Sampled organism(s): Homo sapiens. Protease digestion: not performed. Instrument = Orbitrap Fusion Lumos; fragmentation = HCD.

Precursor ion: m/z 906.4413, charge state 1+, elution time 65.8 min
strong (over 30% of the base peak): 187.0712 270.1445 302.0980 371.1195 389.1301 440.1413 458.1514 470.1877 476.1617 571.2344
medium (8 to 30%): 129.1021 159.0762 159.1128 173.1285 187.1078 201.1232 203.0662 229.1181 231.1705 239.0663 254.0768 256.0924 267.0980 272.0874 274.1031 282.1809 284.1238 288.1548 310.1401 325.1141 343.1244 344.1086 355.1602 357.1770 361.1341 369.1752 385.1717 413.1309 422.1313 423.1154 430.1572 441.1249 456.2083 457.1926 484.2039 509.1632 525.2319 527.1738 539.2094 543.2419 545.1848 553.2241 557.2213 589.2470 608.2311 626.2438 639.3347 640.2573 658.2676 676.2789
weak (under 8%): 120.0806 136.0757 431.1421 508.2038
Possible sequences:
1. DADSSISVL | high
PTMs: none; Chemical formula: C37H63N9O17; Calculated mass: 905.4342 Da; Mass error: -0.2 ppm; Share of listed intensity explained: 40%; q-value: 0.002; Protein match: Remodeling and spacing factor 1 (RSF1, Q96T23); Position in protein: 512-520; Species: Homo sapiens; Precursor neutral mass: 905.434 Da; Order not shown by the fragments: D1-A2, V8-L9
What each peak is:
ion	m/z
y2+	231.1705
b2+	187.0712
b3+	302.0980
b4+	389.1301
b5+	476.1617
b6+	589.2470
b7+	676.2789
b4-H2O+	371.1195
b5-H2O+	458.1514
b6-H2O+	571.2344
b7-H2O+	658.2676
a2+	159.0762
a3+	274.1031
a4+	361.1341
int SSI-H2O	270.1445
int SSI	288.1548